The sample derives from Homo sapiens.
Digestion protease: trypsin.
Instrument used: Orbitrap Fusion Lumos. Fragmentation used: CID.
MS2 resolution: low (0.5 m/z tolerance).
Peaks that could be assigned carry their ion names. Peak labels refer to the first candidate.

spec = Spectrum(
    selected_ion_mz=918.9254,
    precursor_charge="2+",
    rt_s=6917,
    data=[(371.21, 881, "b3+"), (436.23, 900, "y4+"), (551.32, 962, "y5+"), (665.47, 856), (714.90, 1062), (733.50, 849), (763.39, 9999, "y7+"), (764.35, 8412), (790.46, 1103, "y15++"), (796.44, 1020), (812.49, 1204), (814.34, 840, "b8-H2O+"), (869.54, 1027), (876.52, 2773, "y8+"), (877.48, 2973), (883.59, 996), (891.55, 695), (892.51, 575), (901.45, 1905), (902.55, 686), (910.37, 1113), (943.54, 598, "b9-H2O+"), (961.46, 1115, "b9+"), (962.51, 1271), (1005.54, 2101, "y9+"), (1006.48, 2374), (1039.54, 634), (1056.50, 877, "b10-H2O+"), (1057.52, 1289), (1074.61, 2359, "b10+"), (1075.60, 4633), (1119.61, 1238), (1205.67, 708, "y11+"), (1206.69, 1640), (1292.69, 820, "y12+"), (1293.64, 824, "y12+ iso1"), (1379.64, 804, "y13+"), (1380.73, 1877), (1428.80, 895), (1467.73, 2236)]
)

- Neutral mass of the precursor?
  The value is 1835.836 Da, the product of (m/z − 1.00728) and 2.

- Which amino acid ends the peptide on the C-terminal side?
  Arginine (R)

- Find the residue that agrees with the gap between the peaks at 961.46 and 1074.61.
  Subtraction gives 113.15, which matches the residue mass of leucine or isoleucine (L/I) (113.08).

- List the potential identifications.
  C[+57.0215]PLSSSSLEIPDDFGGR (confidence 0.99)

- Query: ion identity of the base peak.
  The peak at m/z 763.39 comes from y7+, that is, the last 7 residues (PDDFGGR), charge 1+.

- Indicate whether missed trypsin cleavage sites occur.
  None present.

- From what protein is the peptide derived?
  Tetratricopeptide repeat protein 14 (TTC14, Q96N46), residues 577 to 593.